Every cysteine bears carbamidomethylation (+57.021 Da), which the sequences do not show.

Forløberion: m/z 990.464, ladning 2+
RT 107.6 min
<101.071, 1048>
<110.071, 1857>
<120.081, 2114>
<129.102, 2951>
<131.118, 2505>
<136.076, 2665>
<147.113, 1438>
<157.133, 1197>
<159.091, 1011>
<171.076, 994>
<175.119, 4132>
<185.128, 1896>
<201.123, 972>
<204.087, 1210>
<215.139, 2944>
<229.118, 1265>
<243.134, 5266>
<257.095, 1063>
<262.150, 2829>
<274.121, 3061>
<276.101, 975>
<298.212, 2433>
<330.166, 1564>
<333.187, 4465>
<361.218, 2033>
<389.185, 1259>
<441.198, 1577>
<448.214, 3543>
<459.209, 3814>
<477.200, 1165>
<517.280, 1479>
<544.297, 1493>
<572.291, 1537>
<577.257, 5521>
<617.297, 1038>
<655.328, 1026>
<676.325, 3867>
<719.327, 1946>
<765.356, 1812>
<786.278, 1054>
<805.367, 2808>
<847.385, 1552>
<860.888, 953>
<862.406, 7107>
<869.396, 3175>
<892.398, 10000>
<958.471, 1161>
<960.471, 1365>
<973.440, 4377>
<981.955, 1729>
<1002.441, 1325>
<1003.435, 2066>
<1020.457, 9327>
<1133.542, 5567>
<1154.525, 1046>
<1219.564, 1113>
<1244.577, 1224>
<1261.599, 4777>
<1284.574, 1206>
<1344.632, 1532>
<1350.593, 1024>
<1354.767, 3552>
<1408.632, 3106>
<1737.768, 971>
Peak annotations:
imm. Q 101.071
y1 175.119
DL-CO internal 201.123
a2 215.139
DL internal 229.118
b2 243.134
y2 262.150
M[Oxidation]Q internal 276.101
TDL internal 330.166
y3 333.187
LM[Oxidation]Q internal 389.185
b4-H2O 441.198
y4 448.214
b4 459.209
TDLM[Oxidation] internal 477.200
a5 544.297
b5 572.291
y5 577.257
b6-CH4SO 655.328
y6 676.325
b6 719.327
y7 805.367
b7 847.385
y15-NH3²⁺ 860.888
y15²⁺ 869.396
y8 892.398
b8 960.471
parent-NH3²⁺ 981.955
y9-H2O 1002.441
y9-NH3 1003.435
y9 1020.457
y10 1133.542
y11-NH3 1244.577
y11 1261.599
y12-CH4SO 1344.632
y12 1408.632
Putative peptide: LETDLM[Oxidation]QLQSEVEDASR
Assignment confidence: high
Formula: C80H134N22O34S | Calculated monoisotopic mass: 1978.9154 Da | Explained intensity: 65% | Bond coverage: 14 of 16 | Protein's organism: Homo sapiens

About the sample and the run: The sample was obtained from Homo sapiens. Protein digestion was performed with trypsin. MS2 fragmentation method: HCD.